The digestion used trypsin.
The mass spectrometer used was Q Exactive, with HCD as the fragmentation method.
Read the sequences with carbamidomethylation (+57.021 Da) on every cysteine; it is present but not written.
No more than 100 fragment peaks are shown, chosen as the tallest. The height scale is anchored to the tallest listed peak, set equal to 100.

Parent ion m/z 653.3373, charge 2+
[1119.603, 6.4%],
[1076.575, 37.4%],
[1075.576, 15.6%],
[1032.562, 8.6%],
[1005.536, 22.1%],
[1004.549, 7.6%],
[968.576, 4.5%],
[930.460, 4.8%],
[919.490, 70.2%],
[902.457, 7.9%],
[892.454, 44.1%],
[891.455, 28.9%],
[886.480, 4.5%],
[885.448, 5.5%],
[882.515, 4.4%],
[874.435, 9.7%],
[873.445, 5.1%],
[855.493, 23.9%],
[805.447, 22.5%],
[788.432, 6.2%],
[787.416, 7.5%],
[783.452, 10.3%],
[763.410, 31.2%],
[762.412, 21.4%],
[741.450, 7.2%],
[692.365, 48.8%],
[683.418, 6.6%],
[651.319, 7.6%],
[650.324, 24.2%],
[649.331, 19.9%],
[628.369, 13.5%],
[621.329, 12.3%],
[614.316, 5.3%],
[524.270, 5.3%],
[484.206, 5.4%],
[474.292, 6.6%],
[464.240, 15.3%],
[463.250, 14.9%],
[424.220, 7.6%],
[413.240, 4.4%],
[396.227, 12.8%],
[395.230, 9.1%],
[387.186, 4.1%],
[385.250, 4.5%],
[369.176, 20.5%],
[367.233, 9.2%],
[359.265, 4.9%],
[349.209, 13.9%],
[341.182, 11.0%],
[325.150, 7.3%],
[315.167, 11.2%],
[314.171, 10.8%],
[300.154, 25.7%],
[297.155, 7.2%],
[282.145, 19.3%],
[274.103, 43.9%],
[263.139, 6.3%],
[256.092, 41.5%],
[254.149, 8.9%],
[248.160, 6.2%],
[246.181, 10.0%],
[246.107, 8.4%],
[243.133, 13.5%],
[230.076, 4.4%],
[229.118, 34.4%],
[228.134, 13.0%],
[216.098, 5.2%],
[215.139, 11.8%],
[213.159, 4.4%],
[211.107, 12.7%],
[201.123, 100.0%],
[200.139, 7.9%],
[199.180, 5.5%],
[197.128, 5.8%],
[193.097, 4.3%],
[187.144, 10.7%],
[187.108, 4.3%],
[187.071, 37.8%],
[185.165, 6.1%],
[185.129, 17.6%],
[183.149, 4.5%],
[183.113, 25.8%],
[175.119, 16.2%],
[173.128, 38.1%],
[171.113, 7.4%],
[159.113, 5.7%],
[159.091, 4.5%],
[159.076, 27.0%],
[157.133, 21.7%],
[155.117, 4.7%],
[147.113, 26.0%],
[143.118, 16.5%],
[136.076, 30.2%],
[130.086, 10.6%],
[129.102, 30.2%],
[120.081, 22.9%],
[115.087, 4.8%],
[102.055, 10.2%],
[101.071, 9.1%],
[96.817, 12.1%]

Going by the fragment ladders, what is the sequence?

For precursor m/z 653.3373 and charge 2+: neutral mass 1304.660 Da.

y series (read from the C-terminus; start 19.018, water plus a proton):
y1 147.113: +128.095 = K
y2 246.181: +99.068 = V
y3 359.265: +113.084 = L/I
y4 474.292: +115.027 = D
y5 621.329: +147.037 = M(+15.99)
y6 692.365: +71.036 = A
y7 805.447: +113.082 = L/I
y8 919.490: +114.043 = N
y10 1119.603: +200.113 = a gap, perhaps L/I + S, or T + V
From: last y ion; to: whole peptide (MH+); difference: 186.06 = a gap, perhaps W, or A + D, or E + G

b series | from N-terminus | start H+ (1.007):
b 187.071: +186.064 = a gap, perhaps W, or A + D, or E + G
b 274.103: +87.032 = S
b 387.186: +113.083 = L/I
b 614.316: +227.130 = a gap, perhaps A + R, or L/I + N, or Q + V

Together the steps give (186.064 Da)SLNLAM[+15.9949]DLVK, with each open stretch written as its mass. Leu and Ile weigh the same, so both are written L.

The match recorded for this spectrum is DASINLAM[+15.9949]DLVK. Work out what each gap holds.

The gap of 186.064 is DA, calculated 186.064.
Total: 1304.665 Da calculated, 1304.660 Da from the precursor.

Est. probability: 0.99
Peak assignments: y1 +K (147.11); y2 +V (246.18); y3 +L (359.27); y4 +D (474.29); y5 +M[+15.9949] (621.33); y6 +A (692.37); y7 +L (805.45); y8 +N (919.49); y10 +SI (1119.60); b2 +DA (187.07); b3 +S (274.10); b4 +I (387.19); b6 +NL (614.32); y1-H2O (129.10); y1-NH3 (130.09); y6-CH4SO (628.37); y7-CH4SO (741.45); y8-CH4SO (855.49); y8-NH3 (902.46); y9-CH4SO (968.58); b3-H2O (256.09); b4-H2O (369.18); b5-NH3 (484.21); a2 (159.08); a3 (246.11); internal-SIN-H2O (297.16); internal-SIN (315.17)
Probable second peptide in the scan: EVALELWNTTK (2+), giving b2 (229.12); y2 (248.16); b3 (300.15); y3 (349.21); b4 (413.24); y4 (463.25); y5 (649.33); y6 (762.41); y7 (891.46); y9 (1075.58)